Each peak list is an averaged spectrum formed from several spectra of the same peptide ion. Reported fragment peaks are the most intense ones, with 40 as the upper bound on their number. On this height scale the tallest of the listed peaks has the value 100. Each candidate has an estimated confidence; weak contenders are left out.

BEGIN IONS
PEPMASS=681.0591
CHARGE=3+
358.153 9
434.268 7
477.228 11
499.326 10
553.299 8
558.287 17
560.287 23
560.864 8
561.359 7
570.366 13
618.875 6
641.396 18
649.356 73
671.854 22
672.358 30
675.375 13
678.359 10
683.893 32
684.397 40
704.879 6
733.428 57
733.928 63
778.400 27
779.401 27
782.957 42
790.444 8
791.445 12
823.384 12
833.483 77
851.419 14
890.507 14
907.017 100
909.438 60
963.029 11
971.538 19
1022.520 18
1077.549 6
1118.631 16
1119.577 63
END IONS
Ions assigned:
477.23  b4
499.33  y4
558.29  b5-18
560.86  y10(2+)
561.36  y10(2+) 13C
570.37  y5
641.40  y6
675.38  b6
683.89  y12(2+)
684.40  y12(2+) 13C
733.43  y13(2+)
733.93  y13(2+) 13C
782.96  y14(2+)
833.48  y15(2+)
907.02  y16(2+)
963.03  y17-17(2+)
971.54  y17(2+)
Peptide: VEFTVVMDRPLLAAVKPR
Confidence in the match: secure, 99%
Calculated mass: 2040.1554 Da; Backbone bonds with an ion: 10 of 17; Residues the ladder does not order: M7-D8, R9-L12, V15-R18

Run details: The sample was prepared from Zea mays. MS2 fragmentation method: CID.